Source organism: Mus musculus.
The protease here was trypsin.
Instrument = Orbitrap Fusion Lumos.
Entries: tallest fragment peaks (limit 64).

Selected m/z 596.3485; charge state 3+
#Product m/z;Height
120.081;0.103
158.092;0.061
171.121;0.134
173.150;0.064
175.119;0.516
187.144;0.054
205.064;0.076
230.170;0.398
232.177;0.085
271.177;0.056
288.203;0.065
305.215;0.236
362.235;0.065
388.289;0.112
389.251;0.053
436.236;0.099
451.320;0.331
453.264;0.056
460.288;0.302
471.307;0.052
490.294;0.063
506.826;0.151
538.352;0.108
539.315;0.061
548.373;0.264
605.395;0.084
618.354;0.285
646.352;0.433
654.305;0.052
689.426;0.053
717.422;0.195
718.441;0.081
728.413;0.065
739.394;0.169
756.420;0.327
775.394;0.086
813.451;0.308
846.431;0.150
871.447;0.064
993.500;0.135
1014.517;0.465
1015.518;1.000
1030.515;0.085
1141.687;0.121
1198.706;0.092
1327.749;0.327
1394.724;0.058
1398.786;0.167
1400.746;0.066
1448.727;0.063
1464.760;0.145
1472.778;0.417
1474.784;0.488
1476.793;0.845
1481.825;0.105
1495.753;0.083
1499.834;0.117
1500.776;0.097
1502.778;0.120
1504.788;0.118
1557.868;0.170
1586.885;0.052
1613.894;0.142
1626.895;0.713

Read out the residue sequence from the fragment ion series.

Since the precursor at m/z 596.3485 has charge 3+, its neutral mass is 1786.024 Da.

Take water plus a proton (19.018) as the start and read the y series from the C-terminus:
y1 175.119: +156.101 = R
y2 288.203: +113.084 = L/I
y3 389.251: +101.048 = T
y4 460.288: +71.037 = A
y ion 646.352: +186.064 = a gap that could be W, or A + D, or E + G
y ion 775.394: +129.042 = E
y ion 846.431: +71.037 = A
y ion 993.500: +147.069 = F
From the last y ion to the intact peptide (MH+): 793.53 = a gap that could be G + K(+304.21), after taking off the terminal +304.21

b-ion series, N-terminus onward, starting at 1.007 (a proton):
b1 362.235: +361.228 = G with the terminal +304.21
b ion 1141.687: +779.452 = an unread stretch
b ion 1198.706: +57.019 = G
b ion 1327.749: +129.043 = E
b ion 1398.786: +71.037 = A
b ion 1499.834: +101.048 = T
Final b -> MH+ less water: 269.19 = a gap that could be L/I + R

b 362.235 plus y 993.500 differs from the neutral mass plus two protons by 432.30 = K(+304.21)

The match is the peptide (+304.21)-GK(+304.21)FAEGEATLR. Its calculated mass is 1786.023 Da. The masses do not tell L from I, so that choice is not read from the ladders.

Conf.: 99%
Fragment ions: F immonium (120.08) | y1-NH3 (158.09) | y1 (175.12) | y2-NH3 (271.18) | y2 (288.20) | whole tag (305.22) | b1 (362.24) | y3 (389.25) | y4 (460.29) | b3++ (471.31) | b4++ (506.83) | y6 (646.35) | y7 (775.39) | y8 (846.43) | y9 (993.50) | b5 (1141.69) | b6 (1198.71) | b7 (1327.75) | b8 (1398.79) | b9-H2O (1481.83) | b9 (1499.83)